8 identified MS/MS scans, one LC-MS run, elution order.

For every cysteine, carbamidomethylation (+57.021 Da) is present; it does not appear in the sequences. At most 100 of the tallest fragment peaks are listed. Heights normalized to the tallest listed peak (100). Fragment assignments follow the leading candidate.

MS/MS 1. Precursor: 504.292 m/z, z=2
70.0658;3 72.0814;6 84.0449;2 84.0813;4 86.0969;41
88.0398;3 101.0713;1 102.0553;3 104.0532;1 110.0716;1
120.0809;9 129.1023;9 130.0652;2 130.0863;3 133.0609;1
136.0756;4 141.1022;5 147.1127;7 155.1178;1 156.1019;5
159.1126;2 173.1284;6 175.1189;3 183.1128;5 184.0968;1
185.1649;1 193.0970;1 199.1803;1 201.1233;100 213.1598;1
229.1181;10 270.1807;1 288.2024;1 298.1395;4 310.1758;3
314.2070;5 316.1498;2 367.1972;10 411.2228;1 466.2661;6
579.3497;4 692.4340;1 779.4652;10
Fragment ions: y1 +K = 147.1127, y2 +Y = 310.1758, y3 +G = 367.1972, y4 +V = 466.2661, y5 +L = 579.3497, y6 +L = 692.4340, y7 +S = 779.4652, b2 +DI = 229.1181, b3 +S = 316.1498, y1-H2O = 129.1023, y1-NH3 = 130.0863, b3-H2O = 298.1395, b4-H2O = 411.2228, a1 = 88.0398, a2 = 201.1233, internal-LV-CO = 185.1649, internal-LV = 213.1598, internal-LVG = 270.1807, internal-ISL = 314.2070, Imm-V = 72.0814, Imm-K-NH3 = 84.0813, Imm-L/I = 86.0969, Imm-Y = 136.0756
Best match: DISLLVGYK - very high, 99%

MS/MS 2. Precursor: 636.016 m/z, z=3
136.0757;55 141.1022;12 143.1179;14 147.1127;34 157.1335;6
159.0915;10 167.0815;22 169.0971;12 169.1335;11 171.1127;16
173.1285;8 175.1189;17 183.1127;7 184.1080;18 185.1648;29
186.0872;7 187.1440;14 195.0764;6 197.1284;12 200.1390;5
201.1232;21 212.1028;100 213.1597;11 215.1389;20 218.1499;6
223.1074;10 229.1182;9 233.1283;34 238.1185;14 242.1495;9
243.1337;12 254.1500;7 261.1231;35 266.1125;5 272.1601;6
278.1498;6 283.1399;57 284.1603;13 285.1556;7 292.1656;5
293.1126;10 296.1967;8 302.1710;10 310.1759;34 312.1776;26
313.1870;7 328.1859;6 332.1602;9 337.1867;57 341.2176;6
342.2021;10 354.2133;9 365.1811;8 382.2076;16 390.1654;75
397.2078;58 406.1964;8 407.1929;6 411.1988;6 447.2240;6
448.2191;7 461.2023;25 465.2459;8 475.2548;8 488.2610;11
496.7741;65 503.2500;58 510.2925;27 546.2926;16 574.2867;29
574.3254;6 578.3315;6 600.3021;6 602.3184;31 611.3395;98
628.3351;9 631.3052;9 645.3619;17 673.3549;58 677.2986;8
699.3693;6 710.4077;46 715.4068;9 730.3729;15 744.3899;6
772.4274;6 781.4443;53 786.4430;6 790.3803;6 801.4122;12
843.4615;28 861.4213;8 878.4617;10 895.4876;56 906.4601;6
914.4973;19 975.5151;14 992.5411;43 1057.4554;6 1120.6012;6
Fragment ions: y1 +K = 147.1127, y2 +Y = 310.1759, y3 +S = 397.2078, y4 +L = 510.2925, y5 +T = 611.3395, y6 +V = 710.4077, y7 +A = 781.4443, y8 +N = 895.4876, y9 +P = 992.5411, y9++ = 496.7741, y11 +GA = 1120.6012, b2 +AP = 169.0971, b3 +Y = 332.1602, b4 +E = 461.2023, b5 +L = 574.2867, b6 +V = 673.3549, b7 +I = 786.4430, b8 +G = 843.4615, b9 +A = 914.4973, y2-H2O = 292.1656, y8-NH3 = 878.4617, y9-NH3 = 975.5151, y9-NH3++ = 488.2610, a2 = 141.1022, a5 = 546.2926, a6 = 645.3619, internal-IG-CO = 143.1179, internal-IG = 171.1127, internal-VT-CO = 173.1285, internal-VT-H2O = 183.1127, internal-PN-CO = 184.1080, internal-LV-CO = 185.1648, internal-NA = 186.0872, internal-TL-CO = 187.1440, internal-TL-H2O = 197.1284, internal-VT = 201.1232, internal-PN = 212.1028, internal-LV = 213.1597, internal-TL = 215.1389, internal-PY-CO = 233.1283, internal-IGA = 242.1495, internal-EL = 243.1337, internal-AVT-H2O = 254.1500, internal-PY = 261.1231, internal-AVT = 272.1601, internal-APN = 283.1399, internal-TLS-H2O = 284.1603, internal-NAV = 285.1556, internal-YE = 293.1126, internal-TLS = 302.1710, internal-VIGA = 341.2176, internal-ELV = 342.2021, internal-PNAV = 382.2076, internal-PYE = 390.1654, internal-YEL = 406.1964, internal-PYEL = 503.2500, internal-PYELV = 602.3184, internal-PYELVI = 715.4068, Imm-Y = 136.0757
Best match: APYELVIGAPNAVTLSYK - very high, 99%

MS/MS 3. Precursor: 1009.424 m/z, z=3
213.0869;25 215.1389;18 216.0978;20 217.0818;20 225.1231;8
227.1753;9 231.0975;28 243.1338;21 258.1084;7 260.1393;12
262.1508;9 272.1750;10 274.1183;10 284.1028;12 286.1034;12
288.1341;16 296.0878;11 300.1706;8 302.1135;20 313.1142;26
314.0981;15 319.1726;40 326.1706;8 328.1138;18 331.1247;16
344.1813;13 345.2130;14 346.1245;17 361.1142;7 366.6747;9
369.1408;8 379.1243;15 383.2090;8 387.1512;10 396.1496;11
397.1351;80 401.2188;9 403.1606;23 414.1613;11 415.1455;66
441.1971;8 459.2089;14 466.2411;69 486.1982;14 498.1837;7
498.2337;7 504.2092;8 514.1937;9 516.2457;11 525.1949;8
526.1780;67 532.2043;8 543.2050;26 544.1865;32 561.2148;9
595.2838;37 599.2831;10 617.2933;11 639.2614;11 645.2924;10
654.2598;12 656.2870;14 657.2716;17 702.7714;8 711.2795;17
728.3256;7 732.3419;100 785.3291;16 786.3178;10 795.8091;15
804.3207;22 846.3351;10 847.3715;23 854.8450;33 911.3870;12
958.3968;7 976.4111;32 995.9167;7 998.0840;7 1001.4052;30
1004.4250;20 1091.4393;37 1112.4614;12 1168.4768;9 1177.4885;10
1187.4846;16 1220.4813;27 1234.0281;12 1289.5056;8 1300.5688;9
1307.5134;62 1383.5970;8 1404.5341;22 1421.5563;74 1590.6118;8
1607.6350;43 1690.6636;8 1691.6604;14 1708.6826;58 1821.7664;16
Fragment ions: y2 +SR = 262.1508, y3 +G = 319.1726, y4 +F = 466.2411, y5 +E = 595.2838, y6 +H = 732.3419, y6++ = 366.6747, y7 +D = 847.3715, y8 +E = 976.4111, y9 +D = 1091.4393, y10 +E = 1220.4813, y11 +S = 1307.5134, y11++ = 654.2598, y12 +N = 1421.5563, y12++ = 711.2795, y13 +W = 1607.6350, y13++ = 804.3207, y14 +T = 1708.6826, y14++ = 854.8450, y15 +L = 1821.7664, y15++ = 911.3870, y16++ +W = 1004.4250, y18++ +TD = 1112.4614, b2 +QS = 216.0978, b3 +D = 331.1247, b5 +TE = 561.2148, y8-H2O = 958.3968, y11-H2O = 1289.5056, y12-NH3 = 1404.5341, y12-NH3++ = 702.7714, y13-NH3 = 1590.6118, y13-NH3++ = 795.8091, y14-H2O = 1690.6636, y14-NH3 = 1691.6604, y14-NH3++ = 846.3351, y16-NH3++ = 995.9167, y19-NH3++ = 1168.4768, b3-H2O = 313.1142, b3-NH3 = 314.0981, b4-H2O = 414.1613, b4-NH3 = 415.1455, b5-H2O = 543.2050, b5-NH3 = 544.1865, b6-H2O = 656.2870, b6-NH3 = 657.2716, b7-H2O = 785.3291, b7-NH3 = 786.3178, b9-H2O = 1001.4052, b10-H2O = 1187.4846, b11-H2O = 1300.5688, internal-TE-H2O = 213.0869, internal-LT = 215.1389, internal-DT = 217.0818, internal-EL-H2O = 225.1231, internal-TE = 231.0975, internal-EL = 243.1338, internal-TW-CO = 260.1393, internal-WL-CO = 272.1750, internal-DW-CO = 274.1183, internal-TW = 288.1341, internal-WL = 300.1706, internal-DW = 302.1135, internal-TEL-H2O = 326.1706, internal-DTE-H2O = 328.1138, internal-TEL = 344.1813, internal-DTE = 346.1245, internal-WLT-H2O = 383.2090, internal-WLT = 401.2188, internal-TDW = 403.1606, internal-DTEL = 459.2089, internal-TDWL = 516.2457, internal-ETDW = 532.2043
Best match: QSDTELETDWLTWNSEDEDHEFGSR - very high, 99%

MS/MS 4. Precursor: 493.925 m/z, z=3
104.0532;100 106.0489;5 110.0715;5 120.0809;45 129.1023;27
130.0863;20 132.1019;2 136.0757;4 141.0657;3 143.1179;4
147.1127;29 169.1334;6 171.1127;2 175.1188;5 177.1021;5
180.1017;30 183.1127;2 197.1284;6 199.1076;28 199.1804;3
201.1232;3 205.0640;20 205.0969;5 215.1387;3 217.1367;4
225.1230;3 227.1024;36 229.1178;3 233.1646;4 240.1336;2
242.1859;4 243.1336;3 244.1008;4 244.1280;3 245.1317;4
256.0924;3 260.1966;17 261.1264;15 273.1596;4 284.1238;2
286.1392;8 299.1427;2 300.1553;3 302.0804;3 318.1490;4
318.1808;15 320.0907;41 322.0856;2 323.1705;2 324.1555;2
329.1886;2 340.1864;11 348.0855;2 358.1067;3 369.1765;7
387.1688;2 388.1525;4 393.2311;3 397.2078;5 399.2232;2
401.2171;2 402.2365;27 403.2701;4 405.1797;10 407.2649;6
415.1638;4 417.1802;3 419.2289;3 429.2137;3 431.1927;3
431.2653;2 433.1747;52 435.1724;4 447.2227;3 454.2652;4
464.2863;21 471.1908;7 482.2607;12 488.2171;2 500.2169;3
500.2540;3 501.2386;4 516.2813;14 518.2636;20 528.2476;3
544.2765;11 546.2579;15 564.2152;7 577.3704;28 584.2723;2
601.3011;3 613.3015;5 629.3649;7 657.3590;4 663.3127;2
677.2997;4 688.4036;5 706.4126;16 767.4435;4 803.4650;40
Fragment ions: y1 +K = 147.1127, y2 +L = 260.1966, y3 +F = 407.2649, y4 +G = 464.2863, y5 +L = 577.3704, y6 +E = 706.4126, y7 +P = 803.4650, y7++ = 402.2365, b2 +IM[+15.9949] = 261.1264, b3 +G = 318.1490, b4 +D = 433.1747, b5 +L = 546.2579, b6 +M = 677.2997, y1-H2O = 129.1023, y1-NH3 = 130.0863, y2-H2O = 242.1859, y6-H2O = 688.4036, y7-H2O++ = 393.2311, b2-CH4SO = 197.1284, b4-CH4SO = 369.1765, b4-H2O = 415.1638, b5-CH4SO = 482.2607, b5-H2O = 528.2476, b6-CH4SO = 613.3015, a4 = 405.1797, a5 = 518.2636, internal-LG-CO = 143.1179, internal-LG = 171.1127, internal-GF-CO = 177.1021, internal-PE-CO = 199.1076, internal-DL-CO = 201.1232, internal-M[+15.9949]G = 205.0640, internal-GF = 205.0969, internal-EL-CO = 215.1387, internal-LM-CO = 217.1367, internal-EL-H2O = 225.1230, internal-PE = 227.1024, internal-DL = 229.1178, internal-EL = 243.1336, internal-LM = 245.1317, internal-GDL = 286.1392, internal-ELG = 300.1553, internal-LGF = 318.1808, internal-M[+15.9949]GD = 320.0907, internal-PEL = 340.1864, internal-PELG = 397.2078, internal-GDLM = 417.1802, internal-LGFL = 431.2653, internal-ELGF = 447.2227, internal-PELGF = 544.2765, internal-PELGFL = 657.3590, Imm-M = 104.0532, Imm-F = 120.0809
Best match: IM[+15.9949]GDLMPELGFLK - very high, 99%

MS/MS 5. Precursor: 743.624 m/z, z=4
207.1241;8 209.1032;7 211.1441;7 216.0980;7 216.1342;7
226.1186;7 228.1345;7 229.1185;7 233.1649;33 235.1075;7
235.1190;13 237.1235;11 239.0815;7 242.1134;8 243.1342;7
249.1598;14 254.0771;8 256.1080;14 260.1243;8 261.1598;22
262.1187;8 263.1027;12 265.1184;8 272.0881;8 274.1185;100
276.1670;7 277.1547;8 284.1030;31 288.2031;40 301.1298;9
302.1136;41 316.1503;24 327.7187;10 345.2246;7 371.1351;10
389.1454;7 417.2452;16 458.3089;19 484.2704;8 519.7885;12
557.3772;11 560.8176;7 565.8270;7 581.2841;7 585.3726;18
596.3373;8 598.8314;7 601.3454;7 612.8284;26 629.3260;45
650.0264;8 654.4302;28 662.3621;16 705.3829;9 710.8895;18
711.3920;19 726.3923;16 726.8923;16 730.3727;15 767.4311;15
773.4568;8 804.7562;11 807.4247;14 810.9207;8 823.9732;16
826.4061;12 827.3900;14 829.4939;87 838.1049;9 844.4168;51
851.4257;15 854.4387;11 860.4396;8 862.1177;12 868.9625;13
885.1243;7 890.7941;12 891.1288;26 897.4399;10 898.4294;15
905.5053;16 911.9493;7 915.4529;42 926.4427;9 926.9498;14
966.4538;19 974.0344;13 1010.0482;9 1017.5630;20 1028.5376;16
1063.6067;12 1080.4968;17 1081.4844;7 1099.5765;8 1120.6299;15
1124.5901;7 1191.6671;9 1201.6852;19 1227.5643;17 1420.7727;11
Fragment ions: y5 = 585.3726, y7 +PF = 829.4939, y9 +PH = 1063.6067, y10 +G = 1120.6299, y10++ = 560.8176, y11 +A = 1191.6671, y11++ = 596.3373, y14 +GTA = 1420.7727, y14++ = 710.8895, y15++ +L = 767.4311, y16++ +L = 823.9732, y17++ +Y = 905.5053, y18++ +H = 974.0344, y21++ +ETA = 1124.5901, y23+++ +TY = 838.1049, y25+++ +SA = 890.7941, b2 +DW = 302.1136, b3 +S = 389.1454, b2-H2O = 284.1030, b3-H2O = 371.1351, a2 = 274.1185, internal-AGP = 226.1186, internal-SAT-H2O = 242.1134, internal-SAT = 260.1243, y14++ iso1 = 711.3920, y25+++ iso1 = 891.1288
Best match: DWSATYETAHYLLGTAAGPHPFPTIVR - very high, 99%
Apparently also in the isolation window: SLDISKYPILALANTPDELR/3 at m/z 743.74, with y2 = 288.2031, b3 = 316.1503, y3 = 417.2452, y5 = 629.3260, y6 = 730.3727, b7 = 807.4247, y7 = 844.4168, y8 = 915.4529, b9 = 1017.5630, y9 = 1028.5376, y10 = 1099.5765, b11 = 1201.6852

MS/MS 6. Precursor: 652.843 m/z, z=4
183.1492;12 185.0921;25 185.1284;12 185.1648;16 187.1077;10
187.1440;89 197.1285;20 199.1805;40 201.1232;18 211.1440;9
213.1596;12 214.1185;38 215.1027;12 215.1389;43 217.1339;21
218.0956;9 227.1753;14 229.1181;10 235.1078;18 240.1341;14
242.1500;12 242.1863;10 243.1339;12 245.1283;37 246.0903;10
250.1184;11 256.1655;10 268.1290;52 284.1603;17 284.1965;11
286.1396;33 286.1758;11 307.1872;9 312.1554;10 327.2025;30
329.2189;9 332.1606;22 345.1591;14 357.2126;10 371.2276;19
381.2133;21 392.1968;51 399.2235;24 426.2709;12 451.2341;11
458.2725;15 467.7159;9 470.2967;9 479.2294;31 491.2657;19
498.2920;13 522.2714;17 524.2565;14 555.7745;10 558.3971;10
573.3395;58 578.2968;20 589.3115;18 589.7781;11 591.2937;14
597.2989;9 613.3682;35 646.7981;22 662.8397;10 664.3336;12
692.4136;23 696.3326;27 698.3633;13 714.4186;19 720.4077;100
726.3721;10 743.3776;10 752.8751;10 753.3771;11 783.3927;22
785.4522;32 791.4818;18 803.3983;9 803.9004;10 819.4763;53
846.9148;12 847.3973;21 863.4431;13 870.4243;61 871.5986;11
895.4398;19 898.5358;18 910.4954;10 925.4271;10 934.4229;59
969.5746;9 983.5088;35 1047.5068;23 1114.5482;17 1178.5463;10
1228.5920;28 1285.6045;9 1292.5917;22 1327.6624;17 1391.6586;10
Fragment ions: y4 = 522.2714, y7 +GHM = 847.3973, y8 +S = 934.4229, y8++ = 467.7159, y9 +I = 1047.5068, y9++ = 524.2565, y10 +M = 1178.5463, y10++ = 589.7781, y11 +N = 1292.5917, y11++ = 646.7981, y12 +V = 1391.6586, y12++ = 696.3326, y13++ +I = 752.8751, y14++ +T = 803.3983, y15++ +S = 846.9148, y16++ +P = 895.4398, y16+++ = 597.2989, b2 +KI = 242.1863, b3 +S = 329.2189, b4 +P = 426.2709, b5 +F = 573.3395, b6 +F = 720.4077, b7 +V = 819.4763, y4-CH4SO = 458.2725, y5-CH4SO = 589.3115, y6-CH4SO = 726.3721, y7-CH4SO = 783.3927, y8-CH4SO = 870.4243, y9-CH4SO = 983.5088, y10-CH4SO = 1114.5482, y11-CH4SO = 1228.5920, y12-CH4SO = 1327.6624, y12-CH4SO++ = 664.3336, y16-CH4SO++ = 863.4431, a6 = 692.4136, a7 = 791.4818, internal-PST-H2O = 268.1290, internal-VPS = 284.1603, internal-PST = 286.1396, internal-IVN = 327.2025, internal-SPF = 332.1606, internal-VNM = 345.1591, internal-PFF = 392.1968, internal-PSTI = 399.2235, internal-SPFF = 479.2294, internal-PFFV = 491.2657, internal-PSTIV = 498.2920, y13++ iso1 = 753.3771, y14++ iso1 = 803.9004
Best match: KISPFFVPSTIVNMISGHMSIM[+15.9949]R - high, 95%; else KISPFFVPSTIVNMISGHM[+15.9949]SIMR - very low, 5%

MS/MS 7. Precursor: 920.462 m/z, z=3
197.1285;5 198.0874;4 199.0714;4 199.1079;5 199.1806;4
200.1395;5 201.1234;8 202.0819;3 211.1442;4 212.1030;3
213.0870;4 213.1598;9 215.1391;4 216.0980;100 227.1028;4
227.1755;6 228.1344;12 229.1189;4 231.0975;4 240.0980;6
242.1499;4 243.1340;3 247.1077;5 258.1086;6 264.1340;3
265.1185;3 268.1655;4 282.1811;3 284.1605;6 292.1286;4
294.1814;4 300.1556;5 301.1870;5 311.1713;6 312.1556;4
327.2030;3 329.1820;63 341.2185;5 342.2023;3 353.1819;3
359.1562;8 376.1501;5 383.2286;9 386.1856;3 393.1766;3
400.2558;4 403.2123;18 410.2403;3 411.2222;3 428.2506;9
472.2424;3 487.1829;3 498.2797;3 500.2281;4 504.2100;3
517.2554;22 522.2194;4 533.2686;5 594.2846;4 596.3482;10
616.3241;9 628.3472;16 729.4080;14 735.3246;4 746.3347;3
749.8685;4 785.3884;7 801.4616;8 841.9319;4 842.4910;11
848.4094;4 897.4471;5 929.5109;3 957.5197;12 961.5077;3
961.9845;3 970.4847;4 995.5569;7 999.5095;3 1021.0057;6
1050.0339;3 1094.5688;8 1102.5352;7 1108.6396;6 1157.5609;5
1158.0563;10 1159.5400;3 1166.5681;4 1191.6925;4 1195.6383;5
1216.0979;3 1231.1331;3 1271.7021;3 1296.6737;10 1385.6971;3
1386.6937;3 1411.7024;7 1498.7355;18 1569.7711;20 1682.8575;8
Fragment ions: y3 +PMR = 403.2123, y4 +N = 517.2554, y5 +V = 616.3241, y6 +L = 729.4080, y7 +I = 842.4910, y8 +D = 957.5197, y9 +H = 1094.5688, y11 +TT = 1296.6737, y12 +D = 1411.7024, y13 +S = 1498.7355, y13++ = 749.8685, y14 +A = 1569.7711, y14++ = 785.3884, y15 +L = 1682.8575, y15++ = 841.9319, y17++ +EQ = 970.4847, y18++ +T = 1021.0057, y19++ +Y = 1102.5352, y20++ +Q = 1166.5681, y21++ +V = 1216.0979, b2 +TN = 216.0980, b3 +L = 329.1820, b4 +V = 428.2506, y3-NH3 = 386.1856, y4-NH3 = 500.2281, y5-NH3++ = 300.1556, y16-NH3++ = 897.4471, y20-H2O++ = 1157.5609, y20-NH3++ = 1158.0563, b2-H2O = 198.0874, b2-NH3 = 199.0714, b3-H2O = 311.1713, b3-NH3 = 312.1556, b4-H2O = 410.2403, b4-NH3 = 411.2222, a3 = 301.1870, a4 = 400.2558, internal-IL-CO = 199.1806, internal-NL-CO = 200.1395, internal-DI-CO = 201.1234, internal-NP = 212.1030, internal-TE-H2O = 213.0870, internal-LV = 213.1598, internal-IL = 227.1755, internal-NL = 228.1344, internal-DI = 229.1189, internal-TE = 231.0975, internal-EQ-H2O = 240.0980, internal-QL = 242.1499, internal-YT-H2O = 247.1077, internal-EQ = 258.1086, internal-QY-CO = 264.1340, internal-YT = 265.1185, internal-QY = 292.1286, internal-NLV = 327.2030, internal-LVQ = 341.2185, internal-DIL = 342.2023, internal-TEQ = 359.1562, internal-QYT = 393.1766, internal-TEQL = 472.2424, internal-QYTE = 522.2194
Best match: TNLVQYTEQLASDTTHDILVNPMR - very high, 99%

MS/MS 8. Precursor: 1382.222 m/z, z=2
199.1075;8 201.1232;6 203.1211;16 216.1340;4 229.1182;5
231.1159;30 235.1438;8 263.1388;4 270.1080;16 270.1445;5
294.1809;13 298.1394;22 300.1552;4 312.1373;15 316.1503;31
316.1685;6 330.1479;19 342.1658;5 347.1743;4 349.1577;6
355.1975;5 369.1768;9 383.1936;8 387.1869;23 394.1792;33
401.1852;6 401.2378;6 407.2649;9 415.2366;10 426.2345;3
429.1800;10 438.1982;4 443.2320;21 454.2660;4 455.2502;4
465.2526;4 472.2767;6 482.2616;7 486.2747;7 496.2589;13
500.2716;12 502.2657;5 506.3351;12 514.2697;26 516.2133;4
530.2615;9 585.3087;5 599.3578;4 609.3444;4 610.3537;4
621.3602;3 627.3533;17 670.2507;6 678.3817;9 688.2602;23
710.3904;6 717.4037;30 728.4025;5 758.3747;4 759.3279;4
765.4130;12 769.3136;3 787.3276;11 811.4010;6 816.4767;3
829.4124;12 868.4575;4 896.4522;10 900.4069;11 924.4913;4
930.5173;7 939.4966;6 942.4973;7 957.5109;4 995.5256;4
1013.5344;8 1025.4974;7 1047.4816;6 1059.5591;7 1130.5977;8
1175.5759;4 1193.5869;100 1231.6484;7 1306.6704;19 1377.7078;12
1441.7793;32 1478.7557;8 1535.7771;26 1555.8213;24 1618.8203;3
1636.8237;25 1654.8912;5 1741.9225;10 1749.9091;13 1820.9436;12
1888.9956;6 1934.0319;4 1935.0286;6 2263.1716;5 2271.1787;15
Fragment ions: y2 +FK = 294.1809, y3 +L = 407.2649, y4 +V = 506.3351, y5 +D = 621.3602, y6 +G = 678.3817, y7 +S = 765.4130, y8 +M = 896.4522, y9 +E = 1025.4974, y11 +PA = 1193.5869, y12 +I = 1306.6704, y13 +A = 1377.7078, y14 +T = 1478.7557, y15 +G = 1535.7771, y16 +T = 1636.8237, y17 +L = 1749.9091, y18 +A = 1820.9436, y19 +L = 1934.0319, y22 +PTM = 2263.1716, b2 +LS = 201.1232, b3 +D = 316.1503, b5 +LA = 500.2716, b8 +PTM = 829.4124, b9 +L = 942.4973, b10 +A = 1013.5344, y11-H2O = 1175.5759, y16-H2O = 1618.8203, b3-H2O = 298.1394, b5-H2O = 482.2616, b8-H2O = 811.4010, b9-H2O = 924.4913, b10-H2O = 995.5256, a5 = 472.2767, internal-APT = 270.1445, internal-DLA = 300.1552, internal-PTM-H2O = 312.1373, internal-MLA = 316.1685, internal-PTM = 330.1479, internal-SDLA = 387.1869, internal-APTM = 401.1852, internal-PAEM = 429.1800, internal-PTML = 443.2320, internal-PTMLA = 514.2697, internal-PAEMS = 516.2133, internal-PTMLAL = 627.3533, y19 iso1 = 1935.0286
Best match: LSDLAPTMLALTGTAIPAEMSGDVLFK with an M+1 precursor - high, 90%
Apparently also in the isolation window: MVYVPGDLFSVNPLTAENVPNLFAR/2 at m/z 1382.21, with b2 = 231.1159, b3 = 394.1792, y6 = 717.4037, y7 = 816.4767, y8 = 930.5173, y9 = 1059.5591, y10 = 1130.5977, y11 = 1231.6484, y13 = 1441.7793, y14 = 1555.8213, y15 = 1654.8912, y16 = 1741.9225, y17 = 1888.9956, y21 = 2271.1787

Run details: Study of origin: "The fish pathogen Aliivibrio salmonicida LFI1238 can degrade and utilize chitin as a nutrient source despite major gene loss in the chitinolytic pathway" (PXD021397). Sampled organism(s): Aliivibrio salmonicida LFI1238. For digestion, trypsin was used. Fragmentation was carried out by HCD, with Q Exactive as the instrument.